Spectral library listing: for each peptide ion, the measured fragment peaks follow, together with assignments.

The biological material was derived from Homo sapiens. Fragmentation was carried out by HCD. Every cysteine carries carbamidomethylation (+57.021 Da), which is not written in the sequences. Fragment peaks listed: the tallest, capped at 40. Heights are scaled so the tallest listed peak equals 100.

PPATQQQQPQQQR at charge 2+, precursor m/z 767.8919
126.055 16
129.103 27
147.113 22
169.098 16 internal-PA
175.119 40 y1
195.113 15 b2
201.124 19
234.146 23
251.152 18
266.152 18 b3
341.220 18
380.195 29
493.283 16
500.284 21
533.330 100
622.323 21
656.348 100 y5
659.355 19
677.278 34
702.383 15
703.372 20
710.859 15 y12-NH3^2
719.362 41 y12^2
719.864 57 y12^2 13C
746.413 29
749.426 17
750.428 27
758.886 21 parent-H2O^2
759.380 60 parent-NH3^2
784.402 26 y6
811.392 25
862.491 16
879.430 29 b8
912.474 29 y7
1040.521 28 y8
1064.570 20
1168.581 21 y9
1269.622 20 y10
1270.641 15
1340.666 23 y11
ID confidence: confident